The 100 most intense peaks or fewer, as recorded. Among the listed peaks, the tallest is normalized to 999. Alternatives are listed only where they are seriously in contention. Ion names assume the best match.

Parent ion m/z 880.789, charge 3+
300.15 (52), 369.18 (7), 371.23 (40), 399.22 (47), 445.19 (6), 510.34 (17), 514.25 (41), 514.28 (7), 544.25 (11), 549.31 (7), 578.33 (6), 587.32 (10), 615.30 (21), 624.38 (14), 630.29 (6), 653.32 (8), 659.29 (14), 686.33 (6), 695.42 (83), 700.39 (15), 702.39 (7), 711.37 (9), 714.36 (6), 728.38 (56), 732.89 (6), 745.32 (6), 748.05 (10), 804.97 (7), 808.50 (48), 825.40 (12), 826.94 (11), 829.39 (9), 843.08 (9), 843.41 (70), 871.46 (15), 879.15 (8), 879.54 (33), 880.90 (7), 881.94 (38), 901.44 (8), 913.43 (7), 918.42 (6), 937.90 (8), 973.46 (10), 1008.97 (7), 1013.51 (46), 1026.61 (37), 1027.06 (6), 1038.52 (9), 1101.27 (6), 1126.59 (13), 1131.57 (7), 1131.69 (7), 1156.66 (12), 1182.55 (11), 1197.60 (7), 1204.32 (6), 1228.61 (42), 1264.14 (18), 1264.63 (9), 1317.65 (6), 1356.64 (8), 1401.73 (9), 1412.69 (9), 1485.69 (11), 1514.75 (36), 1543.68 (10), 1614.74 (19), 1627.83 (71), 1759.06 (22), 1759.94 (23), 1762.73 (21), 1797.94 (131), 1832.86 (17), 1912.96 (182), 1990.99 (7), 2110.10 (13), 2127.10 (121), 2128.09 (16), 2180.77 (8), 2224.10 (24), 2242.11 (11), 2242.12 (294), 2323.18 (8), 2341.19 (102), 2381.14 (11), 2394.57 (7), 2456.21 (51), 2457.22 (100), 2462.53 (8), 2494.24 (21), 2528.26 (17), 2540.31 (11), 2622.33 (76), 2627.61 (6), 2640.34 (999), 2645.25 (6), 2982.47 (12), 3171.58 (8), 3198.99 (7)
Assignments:
510.34	y4
624.38	y5
695.42	y6
808.50	y7
1026.61	y9
578.33	y10++
1514.75	y13
1627.83	y14
1797.94	y16
1912.96	y17
2127.10	y18
2242.12	y19
2341.19	y20
2456.21	y21
1228.61	y21++
1264.14	y22++
843.08	y22+++
300.15	b3
399.22	b4
514.25	b5
728.38	b6
843.41	b7
1013.51	b9
1126.59	b10
1356.64	b12
1485.69	b13
1614.74	b14
1832.86	b16
973.46	b17++
2381.14	b21
2494.24	b22
2224.10	y19-H2O
2323.18	y20-H2O
825.40	b7-H2O
1182.55	b21-NH3++
700.39	a6
2640.34	p
445.19	int. DK[hydroxyisobutyryl]D
1264.63	y22++ isotope
2128.09	y18 isotope
2457.22	y21 isotope
Sequence: LADVDK[hydroxyisobutyryl]DGLLDDEEFALANHLIK
Posterior probability: 0.90
Modifications: hydroxyisobutyrylation on K6 | Formula: C117H186N28O41 | Theoretical neutral mass: 2639.3330 Da | Backbone bonds with an ion: 18 of 22 | Protein match: EH domain-containing protein 1 (Ehd1, Q9WVK4) | Residues the ladder does not order: G8-L9, F15-A16, H20-L21

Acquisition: Taxonomy: Mus musculus. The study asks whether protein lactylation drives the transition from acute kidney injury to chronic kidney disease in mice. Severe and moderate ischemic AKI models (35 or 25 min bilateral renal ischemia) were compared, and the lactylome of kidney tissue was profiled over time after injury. Recorded for this sample: material: kidney. The proteins had been digested by trypsin. Measurements were performed with timsTOF Pro as the instrument. Processing: isotope clusters collapsed and converted to charge 1; other peaks left as measured.